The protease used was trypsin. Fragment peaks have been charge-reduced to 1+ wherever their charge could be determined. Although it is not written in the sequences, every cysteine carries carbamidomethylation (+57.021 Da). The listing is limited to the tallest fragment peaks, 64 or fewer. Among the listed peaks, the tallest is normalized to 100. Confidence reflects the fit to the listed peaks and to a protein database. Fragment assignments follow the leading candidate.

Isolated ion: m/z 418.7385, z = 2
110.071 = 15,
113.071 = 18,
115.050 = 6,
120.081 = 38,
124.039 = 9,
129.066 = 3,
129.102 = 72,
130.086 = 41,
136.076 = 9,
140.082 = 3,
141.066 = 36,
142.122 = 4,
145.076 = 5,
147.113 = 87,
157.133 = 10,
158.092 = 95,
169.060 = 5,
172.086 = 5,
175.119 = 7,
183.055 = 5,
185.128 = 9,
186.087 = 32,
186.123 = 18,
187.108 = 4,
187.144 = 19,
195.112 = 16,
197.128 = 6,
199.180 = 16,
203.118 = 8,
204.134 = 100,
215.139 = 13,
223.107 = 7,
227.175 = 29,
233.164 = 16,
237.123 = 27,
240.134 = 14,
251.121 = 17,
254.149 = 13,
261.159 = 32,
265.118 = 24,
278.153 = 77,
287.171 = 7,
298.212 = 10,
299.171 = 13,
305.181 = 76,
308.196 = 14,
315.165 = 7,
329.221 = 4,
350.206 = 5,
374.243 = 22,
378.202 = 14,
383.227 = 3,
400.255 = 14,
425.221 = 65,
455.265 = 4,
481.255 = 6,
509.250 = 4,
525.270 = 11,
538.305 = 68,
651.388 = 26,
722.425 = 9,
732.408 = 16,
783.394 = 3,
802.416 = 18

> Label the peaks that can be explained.
147.113 is y1, 278.153 is y2, 425.221 is y3, 538.305 is y4, 651.388 is y5, 722.425 is y6, 186.087 is b2, 299.171 is b3, 129.102 is y1-H2O, 130.086 is y1-NH3, 169.060 is b2-NH3, 158.092 is a2, 157.133 is internal-AL-CO, 185.128 is internal-AL, 199.180 is internal-LL-CO, 227.175 is internal-LL, 233.164 is internal-LF-CO, 261.159 is internal-LF, 298.212 is internal-ALL, 374.243 is internal-LLF, 120.081 is Imm-F

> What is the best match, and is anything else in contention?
{"NALLFMK": 0.99}